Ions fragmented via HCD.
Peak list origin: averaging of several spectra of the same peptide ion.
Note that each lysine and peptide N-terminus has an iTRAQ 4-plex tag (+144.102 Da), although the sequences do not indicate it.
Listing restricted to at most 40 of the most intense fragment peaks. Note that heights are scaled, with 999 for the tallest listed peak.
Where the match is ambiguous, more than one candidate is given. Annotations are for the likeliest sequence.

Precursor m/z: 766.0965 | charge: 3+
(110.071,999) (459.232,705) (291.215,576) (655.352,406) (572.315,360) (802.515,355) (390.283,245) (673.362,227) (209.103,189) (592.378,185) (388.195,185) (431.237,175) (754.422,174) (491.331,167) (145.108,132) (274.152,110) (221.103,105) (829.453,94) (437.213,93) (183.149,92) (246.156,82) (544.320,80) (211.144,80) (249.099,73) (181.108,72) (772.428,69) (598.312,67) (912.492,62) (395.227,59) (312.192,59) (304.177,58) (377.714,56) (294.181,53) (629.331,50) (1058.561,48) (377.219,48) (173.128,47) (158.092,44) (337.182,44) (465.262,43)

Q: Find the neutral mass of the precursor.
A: With 1.00728 as the proton mass, (m/z − 1.00728) × 3 = 2295.268 Da.

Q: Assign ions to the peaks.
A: 291.22 [y1] | 390.28 [y2] | 491.33 [y3] | 592.38 [y4] | 802.52 [y6] | 274.15 [b1] | 388.20 [b2] | 459.23 [b3] | 572.32 [b4] | 673.36 [b5] | 772.43 [b6] | 829.45 [b7] | 1058.56 [b9] | 598.31 [b10++] | 655.35 [b5-H2O] | 754.42 [b6-H2O] | 912.49 [b8-H2O] | 246.16 [a1] | 431.24 [a3] | 544.32 [a4] | 181.11 [HA-CO internal] | 183.15 [PL-CO internal] | 209.10 [HA internal] | 211.14 [PL internal] | 294.18 [PLT-H2O internal] | 312.19 [PLT internal] | 437.21 [HALD internal] | 110.07 [imm(H)] | 145.11 [cleaved tag]

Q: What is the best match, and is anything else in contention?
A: ENAITVGTQHALDPLTTVK
Certainty: 99%
Close rivals: n/a

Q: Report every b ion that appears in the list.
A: b1, b2, b3, b4, b5, b6, b7, b9 and b10.

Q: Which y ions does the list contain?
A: y1, y2, y3, y4 and y6.

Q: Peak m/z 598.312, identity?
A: m/z 598.312 is labelled b10++, which refers to the first 10 residues (ENAITVGTQH), charge 2+.

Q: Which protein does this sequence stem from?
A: Mitochondrial outer membrane protein porin 3 (VDAC3, Q9SMX3), residues 208 to 226.